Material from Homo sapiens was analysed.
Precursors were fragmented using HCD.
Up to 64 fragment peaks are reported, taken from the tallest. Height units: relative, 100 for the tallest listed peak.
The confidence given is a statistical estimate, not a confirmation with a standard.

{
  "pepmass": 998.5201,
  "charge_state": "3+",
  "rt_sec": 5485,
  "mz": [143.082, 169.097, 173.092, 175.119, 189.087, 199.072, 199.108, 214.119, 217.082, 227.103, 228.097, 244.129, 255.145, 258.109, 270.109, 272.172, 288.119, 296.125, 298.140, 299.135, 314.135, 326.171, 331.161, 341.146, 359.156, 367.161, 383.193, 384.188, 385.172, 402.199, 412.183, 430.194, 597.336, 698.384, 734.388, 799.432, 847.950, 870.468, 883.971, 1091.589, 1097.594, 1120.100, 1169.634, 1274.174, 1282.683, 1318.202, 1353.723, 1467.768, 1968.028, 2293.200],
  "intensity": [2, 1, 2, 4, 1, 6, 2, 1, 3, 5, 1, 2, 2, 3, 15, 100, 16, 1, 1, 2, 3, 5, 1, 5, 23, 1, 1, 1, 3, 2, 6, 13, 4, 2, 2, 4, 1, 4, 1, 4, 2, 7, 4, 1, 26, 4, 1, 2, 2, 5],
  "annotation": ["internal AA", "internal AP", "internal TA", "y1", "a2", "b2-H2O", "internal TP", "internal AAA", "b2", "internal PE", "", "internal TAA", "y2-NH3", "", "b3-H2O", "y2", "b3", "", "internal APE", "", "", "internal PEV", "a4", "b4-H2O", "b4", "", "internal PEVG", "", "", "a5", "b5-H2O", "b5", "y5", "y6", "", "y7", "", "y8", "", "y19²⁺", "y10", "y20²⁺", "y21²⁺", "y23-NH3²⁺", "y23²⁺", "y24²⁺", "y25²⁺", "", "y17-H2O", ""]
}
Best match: DTAAAPEVGPVLRPLYMDVQATTPLDPR (99%)
Explained intensity: 91%
Cleavages seen: 14 of 27
Source protein: Cysteine desulfurase (NFS1, Q9Y697)
Species: Homo sapiens